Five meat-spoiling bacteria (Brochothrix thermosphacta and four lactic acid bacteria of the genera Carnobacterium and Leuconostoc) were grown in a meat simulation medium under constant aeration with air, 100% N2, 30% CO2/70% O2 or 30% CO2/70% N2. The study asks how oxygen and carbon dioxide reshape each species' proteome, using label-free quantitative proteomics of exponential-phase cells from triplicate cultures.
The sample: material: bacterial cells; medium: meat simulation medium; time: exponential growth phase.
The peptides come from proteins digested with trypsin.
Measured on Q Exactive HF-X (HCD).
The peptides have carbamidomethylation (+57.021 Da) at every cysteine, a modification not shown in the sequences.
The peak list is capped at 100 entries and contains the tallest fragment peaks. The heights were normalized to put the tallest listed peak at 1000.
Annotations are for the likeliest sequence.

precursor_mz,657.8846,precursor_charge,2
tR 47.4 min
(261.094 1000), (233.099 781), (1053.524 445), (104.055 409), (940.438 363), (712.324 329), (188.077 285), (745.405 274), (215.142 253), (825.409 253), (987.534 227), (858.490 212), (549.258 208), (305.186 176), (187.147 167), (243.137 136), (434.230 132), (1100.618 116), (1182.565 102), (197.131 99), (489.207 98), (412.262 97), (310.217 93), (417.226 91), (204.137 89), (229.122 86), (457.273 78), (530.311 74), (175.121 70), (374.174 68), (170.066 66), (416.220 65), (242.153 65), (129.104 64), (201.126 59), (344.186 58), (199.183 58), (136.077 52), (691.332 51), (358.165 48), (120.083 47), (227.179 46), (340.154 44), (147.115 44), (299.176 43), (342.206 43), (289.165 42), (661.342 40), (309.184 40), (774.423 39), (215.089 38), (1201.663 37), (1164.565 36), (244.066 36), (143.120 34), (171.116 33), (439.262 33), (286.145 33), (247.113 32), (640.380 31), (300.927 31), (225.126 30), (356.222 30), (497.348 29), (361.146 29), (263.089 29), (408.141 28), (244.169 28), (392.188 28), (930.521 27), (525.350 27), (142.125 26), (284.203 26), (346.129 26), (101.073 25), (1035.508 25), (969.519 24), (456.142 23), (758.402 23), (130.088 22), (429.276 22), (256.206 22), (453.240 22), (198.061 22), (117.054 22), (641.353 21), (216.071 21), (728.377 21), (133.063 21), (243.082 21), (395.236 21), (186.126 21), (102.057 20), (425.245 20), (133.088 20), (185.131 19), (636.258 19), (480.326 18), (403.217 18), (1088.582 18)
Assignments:
imm Q 101.07
imm E 102.06
y(1) 175.12
a(2) 187.15
b(2)-18 197.13
b(2) 215.14
y(2) 289.17
b(3)-18 310.22
internal-TIE 344.19
internal-IEL 356.22
y(3) 417.23
a(4) 429.28
b(4)-18 439.26
b(4) 457.27
y(4) 530.31
y(6)-17 728.38
y(6) 745.41
y(7) 858.49
y(8)-18 969.52
y(8) 987.53
y(9) 1100.62
y(10) 1201.66
Proposed sequence: ITIELSQIQNR
Estimated confidence: 0.99
Monoisotopic mass: 1313.7303 Da | Cleavages seen: 9 of 10 | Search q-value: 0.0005 | Protein match: DNA repair protein RecN (recN, A0A7Z8G4F2) | Position in protein: 331-341 | Species: Carnobacterium divergens | Observed mass: 1313.755 Da | Stretches of unproven order: S6-Q7
Another precursor seems to contribute: MELDLYDETGK, charge 2, m/z 657.31; its peaks: y(1) 147.12, y(2) 204.14, b(2) 261.09, y(3) 305.19, y(4) 434.23, b(4) 489.21, y(5) 549.26, y(6) 712.32, y(7) 825.41, y(8) 940.44, y(9) 1053.52, y(10) 1182.57